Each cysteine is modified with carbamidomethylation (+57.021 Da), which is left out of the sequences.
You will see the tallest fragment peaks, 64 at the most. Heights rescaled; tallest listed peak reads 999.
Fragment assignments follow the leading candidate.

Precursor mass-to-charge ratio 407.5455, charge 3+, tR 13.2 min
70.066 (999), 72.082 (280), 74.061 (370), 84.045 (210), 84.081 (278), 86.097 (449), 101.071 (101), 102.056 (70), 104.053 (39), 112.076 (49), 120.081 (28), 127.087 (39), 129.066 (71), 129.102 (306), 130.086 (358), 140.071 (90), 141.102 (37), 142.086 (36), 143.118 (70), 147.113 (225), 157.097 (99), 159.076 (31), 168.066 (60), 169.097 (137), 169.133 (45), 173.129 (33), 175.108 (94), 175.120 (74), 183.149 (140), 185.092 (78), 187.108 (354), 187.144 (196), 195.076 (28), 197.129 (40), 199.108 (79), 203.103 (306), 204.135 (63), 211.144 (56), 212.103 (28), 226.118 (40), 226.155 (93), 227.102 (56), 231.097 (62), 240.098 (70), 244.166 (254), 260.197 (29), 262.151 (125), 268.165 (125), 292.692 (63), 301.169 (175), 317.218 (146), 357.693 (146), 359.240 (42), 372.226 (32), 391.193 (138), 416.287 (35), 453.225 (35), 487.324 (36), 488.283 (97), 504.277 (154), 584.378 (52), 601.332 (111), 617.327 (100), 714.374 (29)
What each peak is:
imm P: 70.066
y1++: 74.061
imm E-H2O: 84.045
imm K-NH3: 84.081
imm L/I: 86.097
imm E: 102.056
imm M: 104.053
y1-H2O: 129.102
y1-NH3: 130.086
y1: 147.113
a2: 175.108
b2-H2O: 185.092
b2: 203.103
y2-H2O: 226.155
y2: 244.166
y8++: 453.225
Potential peptides:
- TTISDKEAMPK - 90%
Mods: none
Formula: C51H89N13O19S
Precursor mass error: +2.3 ppm
Bond coverage: 4 of 10
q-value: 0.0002
Organism: Felis catus
Order not fixed by the main ion series: S4-M9

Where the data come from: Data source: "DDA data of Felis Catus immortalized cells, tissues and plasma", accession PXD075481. Organism: Felis catus. Sample conditions: material: brain tissue; health: healthy. Proteolysis was carried out with trypsin. Measured on Q Exactive HF (HCD).